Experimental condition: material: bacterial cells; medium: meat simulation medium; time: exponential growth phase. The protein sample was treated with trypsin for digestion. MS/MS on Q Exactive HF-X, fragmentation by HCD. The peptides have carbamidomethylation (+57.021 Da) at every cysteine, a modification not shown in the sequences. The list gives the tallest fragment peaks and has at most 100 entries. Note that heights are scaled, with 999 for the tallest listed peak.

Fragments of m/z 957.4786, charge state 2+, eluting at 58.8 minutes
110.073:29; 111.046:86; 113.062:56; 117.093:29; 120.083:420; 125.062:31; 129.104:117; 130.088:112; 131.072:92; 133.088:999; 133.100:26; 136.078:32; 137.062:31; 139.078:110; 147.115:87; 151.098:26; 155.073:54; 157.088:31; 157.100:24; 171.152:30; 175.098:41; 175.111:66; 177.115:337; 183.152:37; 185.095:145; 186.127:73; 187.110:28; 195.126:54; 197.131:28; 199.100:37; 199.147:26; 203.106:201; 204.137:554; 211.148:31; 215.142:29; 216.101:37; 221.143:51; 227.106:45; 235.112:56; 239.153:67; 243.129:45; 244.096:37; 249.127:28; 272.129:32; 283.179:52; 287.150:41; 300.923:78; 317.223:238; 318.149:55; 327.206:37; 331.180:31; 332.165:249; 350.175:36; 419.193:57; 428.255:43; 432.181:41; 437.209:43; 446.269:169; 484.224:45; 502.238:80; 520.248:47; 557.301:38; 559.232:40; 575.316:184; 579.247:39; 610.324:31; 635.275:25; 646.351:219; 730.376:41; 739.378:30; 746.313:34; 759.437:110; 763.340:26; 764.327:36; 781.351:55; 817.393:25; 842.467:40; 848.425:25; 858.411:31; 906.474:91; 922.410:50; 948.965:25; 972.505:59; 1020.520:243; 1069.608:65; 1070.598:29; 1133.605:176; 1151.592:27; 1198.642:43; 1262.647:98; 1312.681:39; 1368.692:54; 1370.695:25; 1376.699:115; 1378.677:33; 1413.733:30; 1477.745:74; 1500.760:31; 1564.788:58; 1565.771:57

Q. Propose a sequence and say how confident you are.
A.
1. TTFSTNELNM[+15.9949]LAEEIGK, probability 0.99

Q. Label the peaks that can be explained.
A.
ion	m/z
y(1)	147.115
y(2)	204.137
y(3)	317.223
y(4)	446.269
y(5)	575.316
y(6)	646.351
y(7)	759.437
y(8)	906.474
y(9)	1020.520
y(10)	1133.605
y(11)	1262.647
y(12)	1376.699
y(13)	1477.745
y(13)^2	739.378
y(14)	1564.788
b(2)	203.106
b(3)	350.175
b(4)	437.209
b(7)	781.351
y(1)-H2O	129.104
y(1)-NH3	130.088
y(2)-H2O	186.127
y(2)-NH3	187.110
y(4)-H2O	428.255
y(5)-H2O	557.301
y(10)-CH4SO	1069.608
y(11)-CH4SO	1198.642
y(13)-H2O^2	730.376
b(2)-H2O	185.095
b(3)-H2O	332.165
b(5)-H2O	520.248
b(6)-NH3	635.275
b(7)-H2O	763.340
b(7)-NH3	764.327
a(2)	175.111
parent-NH3^2	948.965
internal TN	216.101
internal FS	235.112
internal NE	244.096
internal TF	249.127
internal STNE	432.181
immonium F	120.083

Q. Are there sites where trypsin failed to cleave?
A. No missed cleavages.

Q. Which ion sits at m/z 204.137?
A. mz=204.137; ion=y(2); description=the last 2 residues (GK), charge 1+